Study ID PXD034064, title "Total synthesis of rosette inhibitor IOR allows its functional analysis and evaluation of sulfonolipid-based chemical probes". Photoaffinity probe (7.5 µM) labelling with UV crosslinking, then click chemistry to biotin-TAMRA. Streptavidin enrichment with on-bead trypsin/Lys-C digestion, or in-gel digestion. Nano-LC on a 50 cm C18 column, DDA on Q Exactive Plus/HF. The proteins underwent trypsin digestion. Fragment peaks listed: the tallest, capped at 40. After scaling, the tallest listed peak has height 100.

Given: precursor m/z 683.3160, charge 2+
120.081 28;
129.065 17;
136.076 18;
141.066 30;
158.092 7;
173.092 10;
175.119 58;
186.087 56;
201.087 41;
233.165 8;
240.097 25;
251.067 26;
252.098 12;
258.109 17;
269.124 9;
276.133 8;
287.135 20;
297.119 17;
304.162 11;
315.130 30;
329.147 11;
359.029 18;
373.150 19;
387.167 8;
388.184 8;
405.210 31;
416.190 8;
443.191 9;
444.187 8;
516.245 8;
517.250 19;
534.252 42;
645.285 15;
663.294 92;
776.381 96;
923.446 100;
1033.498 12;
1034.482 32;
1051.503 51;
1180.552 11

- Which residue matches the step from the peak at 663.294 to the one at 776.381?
  The difference is 113.087, which corresponds to leucine or isoleucine (L/I), residue mass 113.084.

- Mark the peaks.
  175.119 → y1 +R
304.162 → y2 +E
405.210 → y3 +T
534.252 → y4 +E
663.294 → y5 +E
776.381 → y6 +I
923.446 → y7 +F
1051.503 → y8 +Q
1180.552 → y9 +E
186.087 → b3 +GGA
315.130 → b4 +E
443.191 → b5 +Q
287.135 → y2-NH3
388.184 → y3-NH3
516.245 → y4-H2O
645.285 → y5-H2O
1033.498 → y8-H2O
1034.482 → y8-NH3
517.250 → y8-H2O++
297.119 → b4-H2O
158.092 → a3
129.065 → internal GA
173.092 → internal AE-CO
201.087 → internal AE
240.097 → internal EQ-H2O
258.109 → internal EQ
276.133 → internal QF
329.147 → internal AEQ
120.081 → immonium F

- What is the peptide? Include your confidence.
  GGAEQFIEETER
Match probability: 0.99

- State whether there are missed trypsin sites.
  Missed cleavages: none.

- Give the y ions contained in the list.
  y1, y2, y3, y4, y5, y6, y7, y8 and y9.

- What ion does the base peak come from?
  m/z: 923.446 | Ion: y7 | Description: the last 7 residues (FIEETER), charge 1+